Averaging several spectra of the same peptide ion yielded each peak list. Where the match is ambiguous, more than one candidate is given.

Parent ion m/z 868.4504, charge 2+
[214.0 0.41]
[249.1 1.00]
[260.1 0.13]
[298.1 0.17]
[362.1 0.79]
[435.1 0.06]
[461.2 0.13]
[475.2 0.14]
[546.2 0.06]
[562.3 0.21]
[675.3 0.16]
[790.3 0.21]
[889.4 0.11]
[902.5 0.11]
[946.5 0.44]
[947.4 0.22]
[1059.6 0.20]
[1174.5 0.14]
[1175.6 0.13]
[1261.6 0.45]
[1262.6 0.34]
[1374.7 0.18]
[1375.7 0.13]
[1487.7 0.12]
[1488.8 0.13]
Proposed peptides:
1) TM[Oxidation]LLSDIGVDLTQWK: 99%
PTMs: oxidation on M2
Chemical formula: C77H126N18O25S
Explained intensity: 83%
Bond coverage: 8 of 14
Species: Zea mays
Order taken from the database: T1-M2, S5-D6, V9-D10, L11-T12, Q13-K15
Fragment annotation:
m/z 249.1: b2
m/z 362.1: b3
m/z 461.2: y3
m/z 475.2: b4
m/z 562.3: y4 or b5
m/z 675.3: y5
m/z 790.3: y6 or b7
m/z 889.4: y7
m/z 946.5: y8
m/z 947.4: y8 isotope
m/z 1059.6: y9
m/z 1174.5: y10 or b11
m/z 1261.6: y11
m/z 1262.6: y11 isotope
m/z 1374.7: y12
m/z 1375.7: y12 isotope
m/z 1487.7: y13
m/z 1488.8: y13 isotope

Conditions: The biological material was derived from Zea mays. MS2 fragmentation method: HCD. Fragment masses are of low resolution, good to about 0.5 m/z.